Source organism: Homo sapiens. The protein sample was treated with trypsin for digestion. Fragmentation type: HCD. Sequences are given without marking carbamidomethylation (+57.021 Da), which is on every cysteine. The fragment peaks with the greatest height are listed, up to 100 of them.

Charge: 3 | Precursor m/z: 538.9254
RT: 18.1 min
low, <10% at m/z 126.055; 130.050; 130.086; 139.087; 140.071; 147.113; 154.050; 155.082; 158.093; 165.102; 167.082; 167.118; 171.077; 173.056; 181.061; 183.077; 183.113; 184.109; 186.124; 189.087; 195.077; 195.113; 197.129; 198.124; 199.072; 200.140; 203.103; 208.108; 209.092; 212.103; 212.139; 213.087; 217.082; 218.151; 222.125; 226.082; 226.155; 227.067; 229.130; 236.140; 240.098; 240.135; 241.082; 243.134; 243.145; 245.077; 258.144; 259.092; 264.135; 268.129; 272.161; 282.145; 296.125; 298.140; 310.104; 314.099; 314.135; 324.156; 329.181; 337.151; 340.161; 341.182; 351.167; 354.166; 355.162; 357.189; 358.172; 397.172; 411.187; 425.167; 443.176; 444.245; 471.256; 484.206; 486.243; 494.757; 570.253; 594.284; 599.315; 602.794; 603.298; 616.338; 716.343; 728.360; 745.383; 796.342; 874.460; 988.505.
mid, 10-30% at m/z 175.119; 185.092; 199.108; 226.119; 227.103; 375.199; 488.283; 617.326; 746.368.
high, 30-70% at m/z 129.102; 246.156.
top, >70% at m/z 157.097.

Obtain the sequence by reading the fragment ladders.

The neutral mass is 1613.754 Da for the 3+ precursor at m/z 538.9254.

Starting from water plus a proton (19.018), the y series reads from the C-terminus:
y1 175.119: +156.101 = R
y2 246.156: +71.037 = A
y3 375.199: +129.043 = E
y4 488.283: +113.084 = L/I
y5 617.326: +129.043 = perhaps E
y6 746.368: +129.042 = E
y7 874.460: +128.092 = K
y8 988.505: +114.045 = N
The gap from the last y ion to the whole peptide (MH+) is 626.26, which corresponds to residues left unassigned

b-ion ladder, read starting at the N-terminus, from a single proton (1.007):
b2 185.092: +184.085 = a gap (could be P + S, in either order)
b3 282.145: +97.053 = P
b4 411.187: +129.042 = E

Given the precursor mass, the b ion at 411.187 and the y ion at 988.505 break bonds that are 216.08 apart: a gap (could be D + T, or E + S, in either order)

From these steps alone: [184.085 Da]PE[216.08 Da]NKE[129.043 Da]LEAR. Any L could be I.

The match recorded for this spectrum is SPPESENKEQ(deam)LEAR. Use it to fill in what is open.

Gap 184.085 -> SP (184.085)
Gap 216.08 -> SE (216.075)
Gap 129.043 -> Q(deam) (129.043)
The peptide's calculated mass is 1613.753 Da.

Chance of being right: 0.99
Peaks accounted for: 175.119 y1; 246.156 y2; 375.199 y3; 488.283 y4; 617.326 y5; 746.368 y6; 874.460 y7; 988.505 y8; 494.757 y8^2+; 602.794 y10^2+; 185.092 b2; 282.145 b3; 411.187 b4; 158.093 y1-17; 229.130 y2-17; 357.189 y3-18; 358.172 y3-17; 471.256 y4-17; 599.315 y5-18; 728.360 y6-18; 486.243 y8-17^2+; 594.284 y10-17^2+; 167.082 b2-18; 264.135 b3-18; 157.097 a2; 167.118 int PP-28; 189.087 int ES-28; 195.113 int PP; 199.072 int ES-18; 199.108 int PE-28; 209.092 int PE-18; 217.082 int ES; 227.103 int PE; 240.135 int KE-18; 241.082 int EQ(deam)-18; 243.134 int Q(deam)L; 243.145 int NK; 258.144 int KE; 259.092 int EQ(deam); 296.125 int PES-18; 314.135 int PES; 324.156 int PPE; 443.176 int PESE; 603.298 y10^2+ iso1